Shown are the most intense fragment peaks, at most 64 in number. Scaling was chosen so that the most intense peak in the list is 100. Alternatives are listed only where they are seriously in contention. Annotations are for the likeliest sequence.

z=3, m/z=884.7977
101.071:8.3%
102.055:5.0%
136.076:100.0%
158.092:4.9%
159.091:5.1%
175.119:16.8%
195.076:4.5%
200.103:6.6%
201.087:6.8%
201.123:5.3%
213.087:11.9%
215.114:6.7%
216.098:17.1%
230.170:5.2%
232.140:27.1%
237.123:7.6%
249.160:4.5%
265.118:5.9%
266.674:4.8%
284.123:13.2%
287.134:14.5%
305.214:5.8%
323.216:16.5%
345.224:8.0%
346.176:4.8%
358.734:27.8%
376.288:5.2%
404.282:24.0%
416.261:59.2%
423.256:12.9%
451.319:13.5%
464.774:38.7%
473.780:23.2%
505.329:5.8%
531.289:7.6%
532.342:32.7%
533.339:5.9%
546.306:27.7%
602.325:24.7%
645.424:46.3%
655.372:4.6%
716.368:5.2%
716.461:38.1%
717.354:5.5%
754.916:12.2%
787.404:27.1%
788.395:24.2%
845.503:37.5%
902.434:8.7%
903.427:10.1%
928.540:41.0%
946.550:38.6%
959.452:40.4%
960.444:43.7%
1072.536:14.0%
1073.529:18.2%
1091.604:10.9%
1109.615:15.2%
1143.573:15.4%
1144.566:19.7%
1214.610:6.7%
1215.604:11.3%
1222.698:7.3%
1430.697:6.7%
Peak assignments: immonium Y at 136.076 | y4 at 416.261 | b3 at 645.424 | b6-H2O at 928.540 | y10 at 959.452 | b6 at 946.550 | b4 at 716.461 | b5 at 845.503 | b2 at 532.342 | y8 at 787.404 | y2 at 232.140 | y6 at 602.325 | b1 at 404.282 | internal SQ at 216.098 | y1 at 175.119 | y12 at 1143.573 | b7 at 1109.615 | internal SQA at 287.134 | y11 at 1072.536 | y13 iso1 at 1215.604 | b7-H2O at 1091.604 | y9 at 902.434 | immonium Q at 101.071 | y3 at 345.224 | internal TY-CO at 237.123 | y5 at 531.289 | b8 at 1222.698 | internal AE at 201.087 | y2-NH3 at 215.114 | y13 at 1214.610 | internal QA at 200.103 | internal TY at 265.118 | tag ion at 305.214 | internal LS at 201.123 | y7 at 716.368 | a1 at 376.288 | immonium E at 102.055 | y1-NH3 at 158.092
Leading candidate: [+304.2071]-VQLAETYLSQAALGDANADAIGR as its M+1 isotope
Conf.: low
Lower-ranked matches: [+304.2071]-VQLAETYLSQ[+0.9840]AALGDANADAIGR (very low); [+304.2071]-VQLAETYLSQAALGDAN[+0.9840]ADAIGR (very low)
Precursor neutral mass: 2651.371 Da (M+1 peak)

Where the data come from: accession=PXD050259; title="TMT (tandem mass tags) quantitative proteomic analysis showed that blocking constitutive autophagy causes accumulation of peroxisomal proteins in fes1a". Biological source: Arabidopsis thaliana. Experimental condition: material: seedlings; medium: MS solid medium. Digestion was done with trypsin. Instrument: Q Exactive HF, HCD.